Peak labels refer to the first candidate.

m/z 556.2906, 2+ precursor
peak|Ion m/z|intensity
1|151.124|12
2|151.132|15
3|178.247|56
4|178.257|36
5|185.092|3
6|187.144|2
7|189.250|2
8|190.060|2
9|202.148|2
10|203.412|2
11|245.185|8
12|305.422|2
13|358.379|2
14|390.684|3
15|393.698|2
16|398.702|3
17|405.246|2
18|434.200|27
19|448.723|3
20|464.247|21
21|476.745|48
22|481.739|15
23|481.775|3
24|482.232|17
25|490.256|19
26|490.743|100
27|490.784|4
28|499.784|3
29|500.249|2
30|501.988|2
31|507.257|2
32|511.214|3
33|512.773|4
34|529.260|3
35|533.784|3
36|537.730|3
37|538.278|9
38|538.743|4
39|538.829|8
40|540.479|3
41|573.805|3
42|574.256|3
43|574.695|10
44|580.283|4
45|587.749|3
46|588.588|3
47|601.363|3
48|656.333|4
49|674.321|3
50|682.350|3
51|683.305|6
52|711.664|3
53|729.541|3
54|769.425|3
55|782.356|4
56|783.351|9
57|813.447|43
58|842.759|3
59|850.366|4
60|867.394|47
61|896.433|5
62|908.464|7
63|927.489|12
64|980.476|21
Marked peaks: y(2)+ +IL (245.185) | y(5)+ +REA (601.363) | y(7)+ +PD (813.447) | y(8)+ +N (927.489) | y(8)++ (464.247) | y(9)++ +P (512.773) | b(2)+ +SP (185.092) | b(5)+ +NPD (511.214) | b(8)+ +REA (867.394) | b(8)++ (434.200) | b(9)+ +I (980.476) | b(9)++ (490.743) | b(8)-NH3+ (850.366) | b(9)-H2O++ (481.739) | b(9)-NH3++ (482.232) | int PNPDR (580.283) | int PDREAI (682.350)
ID: SPNPDREAIL
Match confidence: 99%
Mods: none | Formula: C47H78N14O17 | Mass error: -0.3 ppm | Intensity explained: 50% | Cleavages seen: 6 of 9 | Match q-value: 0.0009 | Neutral mass: 1110.567 Da | Order not fixed by the main ion series: P4-D5, R6-A8

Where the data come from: Biological source: Homo sapiens. Recorded for this sample: strain: JY cell line. The peptides were measured without protease digestion. Method used for fragmentation: CID.